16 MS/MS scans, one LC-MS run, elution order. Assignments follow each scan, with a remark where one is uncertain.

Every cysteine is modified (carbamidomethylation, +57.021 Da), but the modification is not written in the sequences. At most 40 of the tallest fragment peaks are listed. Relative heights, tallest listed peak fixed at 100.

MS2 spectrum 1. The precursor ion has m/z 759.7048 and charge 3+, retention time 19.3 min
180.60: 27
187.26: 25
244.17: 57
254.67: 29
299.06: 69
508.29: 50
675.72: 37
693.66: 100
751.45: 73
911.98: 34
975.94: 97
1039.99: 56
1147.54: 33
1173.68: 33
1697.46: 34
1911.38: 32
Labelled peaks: 244.17 y(2) +PK | 751.45 y(7) | 975.94 y(18)++ | 1039.99 y(19)++ +K | 693.66 y(19)+++ | 508.29 int PPGQK
Peptide call: VVKAEEDDGHGHDHPPGQKPK 60%

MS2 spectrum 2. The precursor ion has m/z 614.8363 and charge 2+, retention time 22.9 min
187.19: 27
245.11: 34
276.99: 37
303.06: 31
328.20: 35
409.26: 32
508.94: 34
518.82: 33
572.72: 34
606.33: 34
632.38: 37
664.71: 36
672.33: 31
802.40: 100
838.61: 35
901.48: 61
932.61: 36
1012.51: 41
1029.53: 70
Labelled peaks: 802.40 y(7) | 901.48 y(8) +V | 1029.53 y(9) +Q | 328.20 b(3) +AKQ | 1012.51 y(9)-NH3 | 409.26 b(4)-H2O | 606.33 precursor-NH3++
Peptide call: AKQVGVEDVQR 90%

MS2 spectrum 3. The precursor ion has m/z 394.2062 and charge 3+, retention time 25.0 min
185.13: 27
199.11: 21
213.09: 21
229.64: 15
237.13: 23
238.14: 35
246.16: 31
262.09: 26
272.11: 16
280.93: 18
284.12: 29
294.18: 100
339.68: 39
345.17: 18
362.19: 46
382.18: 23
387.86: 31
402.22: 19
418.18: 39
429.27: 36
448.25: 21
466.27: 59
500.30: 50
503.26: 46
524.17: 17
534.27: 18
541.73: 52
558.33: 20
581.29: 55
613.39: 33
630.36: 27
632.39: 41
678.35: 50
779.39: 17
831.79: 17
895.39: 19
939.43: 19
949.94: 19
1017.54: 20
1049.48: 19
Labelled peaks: 294.18 y(2) +FK | 466.27 y(4) +AT | 581.29 y(5) +D | 678.35 y(6) +P | 339.68 y(6)++ | 779.39 y(7) +T | 939.43 y(8) +C | 534.27 y(9)++ +K | 402.22 b(3) +IKC | 503.26 b(4) +T | 448.25 y(4)-H2O | 284.12 int PDA
Peptide call: IKCTPDATFK 99%

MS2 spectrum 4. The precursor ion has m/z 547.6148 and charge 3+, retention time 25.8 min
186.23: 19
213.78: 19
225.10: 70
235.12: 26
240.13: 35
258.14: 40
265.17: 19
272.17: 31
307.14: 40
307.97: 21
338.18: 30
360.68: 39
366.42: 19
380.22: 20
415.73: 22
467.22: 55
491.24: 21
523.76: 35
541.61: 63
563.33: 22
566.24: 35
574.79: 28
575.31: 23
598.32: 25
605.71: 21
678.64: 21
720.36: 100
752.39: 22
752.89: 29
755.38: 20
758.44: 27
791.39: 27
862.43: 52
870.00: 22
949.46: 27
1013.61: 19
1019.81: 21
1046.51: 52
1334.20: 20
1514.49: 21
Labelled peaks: 720.36 y(6) | 360.68 y(6)++ | 791.39 y(7) +A | 862.43 y(8) +A | 949.46 y(9) +S | 1046.51 y(10) +P | 523.76 y(10)++ | 752.39 y(14)++ | 225.10 b(2) +HS | 338.18 b(3) +L | 467.22 b(4) +E | 258.14 y(2)-H2O | 541.61 precursor-H2O+++ | 240.13 int AAP | 752.89 y(14)++ iso1
Peptide call: HSLEKPSAAPEFAEK 99%

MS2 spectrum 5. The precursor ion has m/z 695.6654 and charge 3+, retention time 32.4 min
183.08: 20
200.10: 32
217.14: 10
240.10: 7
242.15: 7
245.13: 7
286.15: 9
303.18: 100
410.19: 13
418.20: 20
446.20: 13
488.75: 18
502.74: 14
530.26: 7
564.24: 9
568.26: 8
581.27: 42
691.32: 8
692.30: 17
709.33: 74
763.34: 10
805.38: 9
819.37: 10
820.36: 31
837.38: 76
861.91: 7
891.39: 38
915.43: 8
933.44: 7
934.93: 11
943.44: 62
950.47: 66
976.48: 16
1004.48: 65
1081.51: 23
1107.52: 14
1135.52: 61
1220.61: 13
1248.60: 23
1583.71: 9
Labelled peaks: 303.18 y(2) +QR | 418.20 y(3) +D | 581.27 y(4) +Y | 709.33 y(5) +Q | 837.38 y(6) +Q | 950.47 y(7) +L | 1081.51 y(8) +M | 861.91 y(13)++ | 943.44 y(14)++ +Y | 200.10 b(2) +AQ | 763.34 b(6) | 891.39 b(7) +Q | 446.20 b(7)++ | 1004.48 b(8) +L | 502.74 b(8)++ | 1135.52 b(9) +M | 568.26 b(9)++ | 1248.60 b(10) +L | 286.15 y(2)-NH3 | 564.24 y(4)-NH3 | 691.32 y(5)-H2O | 692.30 y(5)-NH3 | 819.37 y(6)-H2O | 820.36 y(6)-NH3 | 410.19 y(6)-H2O++ | 933.44 y(7)-NH3 | 934.93 y(14)-NH3++ | 183.08 b(2)-NH3 | 976.48 a(8) | 1107.52 a(9) | 1220.61 a(10) | 217.14 int LM-CO | 242.15 int QL | 245.13 int LM
Peptide call: AQYERDQLMLQQYDQR 99%

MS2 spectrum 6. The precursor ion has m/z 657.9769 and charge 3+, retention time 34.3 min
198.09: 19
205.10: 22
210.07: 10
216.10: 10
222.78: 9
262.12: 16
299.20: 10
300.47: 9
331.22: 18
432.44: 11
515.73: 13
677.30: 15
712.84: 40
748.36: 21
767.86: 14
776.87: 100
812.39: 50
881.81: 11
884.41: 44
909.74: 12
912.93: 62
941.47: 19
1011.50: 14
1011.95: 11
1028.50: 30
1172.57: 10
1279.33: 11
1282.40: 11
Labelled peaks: 331.22 y(2) +RR | 712.84 y(13)++ | 748.36 y(14)++ +A | 776.87 y(15)++ +G | 812.39 y(16)++ +A | 884.41 y(18)++ +GS | 912.93 y(19)++ +G | 205.10 b(2) +FG | 262.12 b(3) +G | 767.86 y(15)-H2O++ | 198.09 int GSA-H2O | 216.10 int GSA
Peptide call: FGGSAGASSGVLFSADDDRR 90%

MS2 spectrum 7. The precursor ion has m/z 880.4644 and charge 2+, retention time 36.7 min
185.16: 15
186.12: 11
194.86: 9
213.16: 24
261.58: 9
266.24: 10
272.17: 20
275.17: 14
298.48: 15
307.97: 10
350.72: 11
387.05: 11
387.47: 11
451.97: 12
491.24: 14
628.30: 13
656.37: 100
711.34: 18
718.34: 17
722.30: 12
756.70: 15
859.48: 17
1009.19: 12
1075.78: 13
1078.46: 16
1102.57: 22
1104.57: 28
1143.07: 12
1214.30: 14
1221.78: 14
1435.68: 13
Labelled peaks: 272.17 y(2) +PR | 656.37 y(6) | 213.16 b(2) +IV | 1104.57 b(10) | 185.16 a(2)
Peptide call: IVISDEGKFDPSSIPR 60%
Further peaks fit a co-eluting peptide: CVNPHNPAYSPGGSTGGEAALLAMGGR, charge 3, m/z 881.08; its peaks: 491.24 y(5) | 722.30 b(6) | 859.48 y(9) | 1102.57 y(12)

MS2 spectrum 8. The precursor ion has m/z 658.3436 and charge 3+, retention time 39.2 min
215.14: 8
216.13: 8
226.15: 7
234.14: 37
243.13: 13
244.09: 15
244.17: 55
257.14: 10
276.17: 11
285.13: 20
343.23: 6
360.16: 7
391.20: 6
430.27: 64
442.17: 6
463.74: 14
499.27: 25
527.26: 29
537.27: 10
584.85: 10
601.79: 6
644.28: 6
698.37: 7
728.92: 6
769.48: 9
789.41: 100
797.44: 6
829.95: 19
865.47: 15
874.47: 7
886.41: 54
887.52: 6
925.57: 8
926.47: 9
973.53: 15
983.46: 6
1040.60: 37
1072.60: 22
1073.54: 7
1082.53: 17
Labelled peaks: 216.13 y(5)++ | 728.92 y(14)++ | 829.95 y(16)++ +SD | 865.47 y(17)++ +A | 244.09 b(3) +DGA
Peptide call: DGAASDAELDKLVKEAAAAK 60%

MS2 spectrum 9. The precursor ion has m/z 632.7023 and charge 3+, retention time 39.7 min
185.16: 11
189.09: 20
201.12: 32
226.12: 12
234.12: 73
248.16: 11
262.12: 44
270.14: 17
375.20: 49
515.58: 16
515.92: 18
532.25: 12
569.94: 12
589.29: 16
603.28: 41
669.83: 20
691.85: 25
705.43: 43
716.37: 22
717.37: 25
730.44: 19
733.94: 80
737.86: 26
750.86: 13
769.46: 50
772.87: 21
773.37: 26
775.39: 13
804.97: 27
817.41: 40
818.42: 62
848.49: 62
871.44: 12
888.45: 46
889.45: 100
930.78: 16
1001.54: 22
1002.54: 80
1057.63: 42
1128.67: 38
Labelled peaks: 248.16 y(2) +TK | 730.44 y(8) | 1057.63 y(12) | 1128.67 y(13) +A | 705.43 y(16)++ +PAL | 733.94 y(17)++ +G | 769.46 y(18)++ +A | 804.97 y(19)++ +A | 848.49 y(20)++ +S | 201.12 b(2) +VT | 270.14 b(3)-H2O | 226.12 int AGP
Peptide call: VTSAAGPALAGAAKGLGAALTK 90%
Further peaks fit a co-eluting peptide: NFLATLAENNR, charge 2, m/z 631.83; its peaks: 262.12 b(2) | 375.20 b(3) | 532.25 y(4) | 603.28 y(5) | 716.37 y(6) | 817.41 y(7) | 888.45 y(8) | 1001.54 y(9)

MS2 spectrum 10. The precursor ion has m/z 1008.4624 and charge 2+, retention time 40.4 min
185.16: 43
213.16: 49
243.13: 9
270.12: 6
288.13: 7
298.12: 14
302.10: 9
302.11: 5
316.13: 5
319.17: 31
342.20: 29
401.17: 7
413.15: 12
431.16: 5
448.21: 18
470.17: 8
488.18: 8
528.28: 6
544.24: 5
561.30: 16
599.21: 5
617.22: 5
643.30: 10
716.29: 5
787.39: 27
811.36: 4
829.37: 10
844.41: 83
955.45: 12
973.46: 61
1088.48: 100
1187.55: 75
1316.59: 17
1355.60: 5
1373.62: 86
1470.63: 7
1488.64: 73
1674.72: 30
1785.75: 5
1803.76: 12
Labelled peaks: 319.17 y(3) +GSR | 448.21 y(4) +E | 561.30 y(5) +L | 787.39 y(7) +PE | 844.41 y(8) +G | 973.46 y(9) +E | 1088.48 y(10) +D | 1187.55 y(11) +V | 1316.59 y(12) +E | 1373.62 y(13) +G | 1488.64 y(14) +D | 1674.72 y(15) +W | 1803.76 y(16) +E | 213.16 b(2) +VL | 342.20 b(3) +E | 528.28 b(4) +W | 643.30 b(5) +D | 829.37 b(7) +GE | 955.45 y(9)-H2O | 1355.60 y(13)-H2O | 1470.63 y(14)-H2O | 1785.75 y(16)-H2O | 811.36 b(7)-H2O | 185.16 a(2) | 243.13 int LE | 288.13 int EW-CO | 298.12 int EW-H2O | 302.10 int DGE | 302.11 int WD | 316.13 int EW | 401.17 int DGEV | 413.15 int EWD-H2O | 431.16 int EWD | 488.18 int EWDG | 544.24 int LEWD
Peptide call: VLEWDGEVDEGPELEGSR 99%

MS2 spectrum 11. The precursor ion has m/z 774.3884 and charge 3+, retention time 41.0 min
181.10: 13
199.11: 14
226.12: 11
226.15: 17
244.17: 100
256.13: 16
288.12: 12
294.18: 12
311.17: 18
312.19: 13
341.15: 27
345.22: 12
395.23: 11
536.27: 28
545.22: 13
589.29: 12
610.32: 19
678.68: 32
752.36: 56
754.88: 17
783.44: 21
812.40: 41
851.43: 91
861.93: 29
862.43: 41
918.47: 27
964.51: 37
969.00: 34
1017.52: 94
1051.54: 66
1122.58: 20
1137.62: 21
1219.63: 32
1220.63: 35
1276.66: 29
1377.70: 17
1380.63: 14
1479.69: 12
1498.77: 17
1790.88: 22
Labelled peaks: 244.17 y(2) +PK | 536.27 y(4) +YE | 754.88 y(13)++ | 812.40 y(14)++ +D | 861.93 y(15)++ +V | 918.47 y(16)++ +L | 969.00 y(17)++ +T | 1017.52 y(18)++ +P | 678.68 y(18)+++ | 288.12 b(3) +SAE | 226.15 y(2)-H2O | 294.18 int PTL-H2O | 312.19 int PTL | 862.43 y(15)++ iso1
Peptide call: SAEPTLVDTLASRSELDYEPK 90%
Further peaks fit a co-eluting peptide: GITGPASIVYEDAVR, charge 2, m/z 774.41; its peaks: 345.22 y(3) | 589.29 y(5) | 752.36 y(6) | 851.43 y(7) | 964.51 y(8) | 1051.54 y(9) | 1122.58 y(10) | 1219.63 y(11) | 1276.66 y(12) | 1377.70 y(13)

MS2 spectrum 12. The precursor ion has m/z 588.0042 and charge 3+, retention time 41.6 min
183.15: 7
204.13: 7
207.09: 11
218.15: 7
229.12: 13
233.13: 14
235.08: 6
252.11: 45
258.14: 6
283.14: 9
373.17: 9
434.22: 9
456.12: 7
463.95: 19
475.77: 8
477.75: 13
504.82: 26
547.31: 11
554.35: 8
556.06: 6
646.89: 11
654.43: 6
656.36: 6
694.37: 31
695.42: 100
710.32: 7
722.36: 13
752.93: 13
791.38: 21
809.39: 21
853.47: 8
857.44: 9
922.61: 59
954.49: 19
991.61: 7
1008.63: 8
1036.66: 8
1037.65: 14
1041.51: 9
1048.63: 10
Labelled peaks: 1008.63 y(9) | 504.82 y(9)++ | 554.35 y(10)++ +V | 646.89 y(12)++ +NA | 695.42 y(13)++ +P | 752.93 y(14)++ +D | 258.14 b(3) +SGL | 373.17 b(4) +D | 283.14 int PNA
Peptide call: SGLDPNAVPSLLRPGIR 90%
Further peaks fit a co-eluting peptide: FDRGFVSPYFITDAK, charge 3, m/z 588.30; its peaks: 218.15 y(2) | 434.22 y(4) | 547.31 y(5) | 694.37 y(6) | 722.36 b(6) | 809.39 b(7) | 857.44 y(7) | 954.49 y(8)

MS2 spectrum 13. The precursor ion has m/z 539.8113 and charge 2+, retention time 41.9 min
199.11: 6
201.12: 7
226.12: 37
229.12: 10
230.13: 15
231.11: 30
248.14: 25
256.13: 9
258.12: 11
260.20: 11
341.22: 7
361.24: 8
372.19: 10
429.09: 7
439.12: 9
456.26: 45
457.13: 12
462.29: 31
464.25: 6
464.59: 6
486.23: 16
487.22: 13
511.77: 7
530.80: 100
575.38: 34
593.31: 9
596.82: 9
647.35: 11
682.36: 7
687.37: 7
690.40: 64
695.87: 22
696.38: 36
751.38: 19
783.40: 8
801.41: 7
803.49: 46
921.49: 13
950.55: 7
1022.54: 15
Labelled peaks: 260.20 y(2) +IK | 361.24 y(3) +T | 462.29 y(4) +T | 575.38 y(5) +I | 690.40 y(6) +D | 803.49 y(7) +L | 950.55 y(8) +F | 258.12 b(2)-H2O | 372.19 b(3)-NH3 | 486.23 b(4)-H2O | 487.22 b(4)-NH3 | 801.41 b(7)-H2O | 248.14 a(2) | 530.80 precursor-H2O++ | 201.12 int LD-CO | 229.12 int LD
Peptide call: QFLDITTIK 99%
Further peaks fit a co-eluting peptide: GKFLVPGAPTGLTGLGTHPSPR, charge 4, m/z 540.80; its peaks: 456.26 y(4) | 593.31 y(5) | 751.38 y(7) | 921.49 y(9) | 1022.54 y(10)

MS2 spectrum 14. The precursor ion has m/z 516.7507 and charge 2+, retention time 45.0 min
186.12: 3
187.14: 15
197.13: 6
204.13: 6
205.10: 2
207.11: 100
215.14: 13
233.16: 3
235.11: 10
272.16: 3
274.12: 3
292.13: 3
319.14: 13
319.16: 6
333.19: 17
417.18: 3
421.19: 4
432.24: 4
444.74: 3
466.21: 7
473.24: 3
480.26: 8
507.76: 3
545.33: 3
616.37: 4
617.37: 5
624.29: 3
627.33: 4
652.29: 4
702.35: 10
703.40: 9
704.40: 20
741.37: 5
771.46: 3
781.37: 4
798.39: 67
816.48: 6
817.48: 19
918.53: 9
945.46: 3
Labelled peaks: 333.19 y(2) +WK | 480.26 y(3) +F | 627.33 y(4) +F | 741.37 y(5) +N | 798.39 y(6) +G | 945.46 y(7) +F | 473.24 y(7)++ | 235.11 b(2) +SF | 292.13 b(3) +G | 781.37 y(6)-NH3 | 274.12 b(3)-H2O | 207.11 a(2) | 205.10 int FG | 319.14 int FGN | 466.21 int FGNF
Peptide call: SFGNFFWK 99%

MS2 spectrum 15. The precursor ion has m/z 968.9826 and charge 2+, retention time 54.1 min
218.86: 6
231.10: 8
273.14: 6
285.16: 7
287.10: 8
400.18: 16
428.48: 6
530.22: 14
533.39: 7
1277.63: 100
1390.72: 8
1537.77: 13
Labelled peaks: 1277.63 y(11) | 1390.72 y(12) +I | 1537.77 y(13) +F | 287.10 b(3) +DNG | 400.18 b(4) +L | 530.22 b(5)-NH3 | 285.16 int NGL
Peptide call: DNGLFIPVFSFQGEPNR 90%

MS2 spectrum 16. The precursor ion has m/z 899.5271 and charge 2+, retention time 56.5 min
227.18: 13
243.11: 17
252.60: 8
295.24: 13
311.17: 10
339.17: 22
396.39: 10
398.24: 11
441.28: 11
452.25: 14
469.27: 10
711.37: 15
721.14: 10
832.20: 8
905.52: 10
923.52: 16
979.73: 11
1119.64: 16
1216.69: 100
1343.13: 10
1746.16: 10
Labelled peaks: 1119.64 y(11) | 1216.69 y(12) +P | 227.18 b(2) +LL | 469.27 b(5) +ANG | 452.25 b(5)-NH3 | 441.28 a(5) | 243.11 int ANG
Peptide call: LLANGLPGSGLLDAIVFK 60%

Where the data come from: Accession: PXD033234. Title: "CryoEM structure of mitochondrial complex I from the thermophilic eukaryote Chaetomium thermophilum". Organism(s): Thermochaetoides thermophila. The sample: material: purified mitochondrial complex I. Protease used: trypsin. The spectra come from Orbitrap Fusion Lumos, and fragmentation was by HCD.